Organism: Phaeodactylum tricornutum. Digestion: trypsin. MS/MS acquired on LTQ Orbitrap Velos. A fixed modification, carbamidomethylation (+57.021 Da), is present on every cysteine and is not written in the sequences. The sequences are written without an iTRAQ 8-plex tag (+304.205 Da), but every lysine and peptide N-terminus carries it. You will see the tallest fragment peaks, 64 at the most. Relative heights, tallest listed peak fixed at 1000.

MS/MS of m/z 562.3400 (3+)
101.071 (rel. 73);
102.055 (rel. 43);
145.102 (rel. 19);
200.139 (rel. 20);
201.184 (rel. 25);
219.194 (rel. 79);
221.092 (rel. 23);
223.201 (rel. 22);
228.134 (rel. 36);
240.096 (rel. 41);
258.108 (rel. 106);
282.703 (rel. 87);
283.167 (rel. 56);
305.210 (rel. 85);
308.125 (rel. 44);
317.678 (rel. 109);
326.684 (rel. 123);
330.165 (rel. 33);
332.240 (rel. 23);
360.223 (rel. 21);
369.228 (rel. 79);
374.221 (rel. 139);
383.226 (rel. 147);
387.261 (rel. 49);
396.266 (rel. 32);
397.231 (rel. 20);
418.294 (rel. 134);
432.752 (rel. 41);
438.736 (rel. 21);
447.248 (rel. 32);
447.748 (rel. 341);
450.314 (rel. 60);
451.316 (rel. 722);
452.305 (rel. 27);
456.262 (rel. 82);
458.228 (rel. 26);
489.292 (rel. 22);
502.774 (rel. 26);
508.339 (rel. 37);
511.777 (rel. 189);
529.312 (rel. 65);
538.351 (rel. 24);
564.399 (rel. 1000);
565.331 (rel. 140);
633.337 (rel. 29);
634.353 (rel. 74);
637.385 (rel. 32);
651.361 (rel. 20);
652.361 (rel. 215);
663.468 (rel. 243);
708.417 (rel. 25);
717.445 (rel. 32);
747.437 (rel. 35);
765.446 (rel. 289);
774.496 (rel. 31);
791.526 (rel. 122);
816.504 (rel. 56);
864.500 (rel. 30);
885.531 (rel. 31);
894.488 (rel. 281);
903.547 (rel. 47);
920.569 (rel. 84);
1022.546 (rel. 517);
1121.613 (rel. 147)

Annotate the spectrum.
101.071 immonium Q; 102.055 immonium E; 200.139 internal QV-CO; 228.134 internal QV; 240.096 internal EQ-H2O; 258.108 internal EQ; 282.703 y2²⁺; 305.210 tag ion; 330.165 internal SLE; 332.240 y3²⁺; 396.266 y4²⁺; 418.294 b1; 451.316 y1; 564.399 y2; 565.331 b2; 652.361 b3; 663.468 y3; 747.437 b4-H2O; 765.446 b4; 774.496 y4-NH3; 791.526 y4; 894.488 b5; 903.547 y5-NH3; 920.569 y5; 1022.546 b6; 1121.613 b7

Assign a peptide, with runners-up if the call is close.
IM(ox)SLEQVLK
Confidence: firm
Close rivals: -

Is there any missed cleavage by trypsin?
The peptide contains none.

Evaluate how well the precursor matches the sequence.
m/z calculated: 562.3424. Resulting error: -4.3 ppm.

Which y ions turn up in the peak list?
y1, y2, y3, y4 and y5.